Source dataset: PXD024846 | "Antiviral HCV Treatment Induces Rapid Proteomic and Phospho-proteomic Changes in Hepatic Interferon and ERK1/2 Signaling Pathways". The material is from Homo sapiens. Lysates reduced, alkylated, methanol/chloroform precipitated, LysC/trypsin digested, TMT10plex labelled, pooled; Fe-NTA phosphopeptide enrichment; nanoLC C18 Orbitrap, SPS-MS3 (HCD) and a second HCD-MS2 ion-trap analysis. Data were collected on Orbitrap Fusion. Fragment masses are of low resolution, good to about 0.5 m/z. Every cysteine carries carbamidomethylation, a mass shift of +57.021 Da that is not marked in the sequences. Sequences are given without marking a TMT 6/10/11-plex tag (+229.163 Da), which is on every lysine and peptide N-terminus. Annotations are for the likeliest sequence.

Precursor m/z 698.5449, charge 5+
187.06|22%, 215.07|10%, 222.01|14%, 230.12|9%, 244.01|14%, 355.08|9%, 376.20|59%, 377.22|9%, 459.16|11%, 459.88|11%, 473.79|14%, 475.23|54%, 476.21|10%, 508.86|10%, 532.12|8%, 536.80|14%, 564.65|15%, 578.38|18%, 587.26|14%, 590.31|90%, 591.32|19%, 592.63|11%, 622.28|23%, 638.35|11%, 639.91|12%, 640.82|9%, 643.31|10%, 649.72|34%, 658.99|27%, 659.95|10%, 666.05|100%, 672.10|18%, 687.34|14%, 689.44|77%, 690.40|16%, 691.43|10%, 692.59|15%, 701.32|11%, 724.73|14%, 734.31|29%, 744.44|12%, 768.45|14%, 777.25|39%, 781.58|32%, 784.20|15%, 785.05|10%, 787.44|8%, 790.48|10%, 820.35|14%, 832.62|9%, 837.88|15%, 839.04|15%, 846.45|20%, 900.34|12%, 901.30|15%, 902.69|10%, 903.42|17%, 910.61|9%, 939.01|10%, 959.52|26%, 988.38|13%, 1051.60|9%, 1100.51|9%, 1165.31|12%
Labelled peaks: y1 +K 376.20; y2 +V 475.23; y3 +D 590.31; y4 +V 689.44; b6++ 473.79; b13++ 846.45; b16++ +LLG 988.38; b19++ +PQE 1165.31; b19+++ 777.25; b4-H3PO4 622.28; b15-H3PO4++ 910.61; b16-H3PO4++ 939.01; b18-H3PO4++ 1051.60; b18++ or y18++ 1100.51; y1 M+1 377.22; y2 M+1 476.21; y3 M+1 591.32; y4 M+1 690.40
Putative peptide: EGHS(ph)PEGSTVTYHLLGPQEEGEGVVDVK
Confidence in the match: 0.80
Not ruled out: EGHSPEGS(ph)TVTYHLLGPQEEGEGVVDVK (0.10); EGHSPEGSTVT(ph)YHLLGPQEEGEGVVDVK (0.05)
Too few site-determining ions to place the modification firmly.
Protein match: Peroxisomal membrane protein PEX14 (PEX14, O75381) | Precursor neutral mass: 3487.688 Da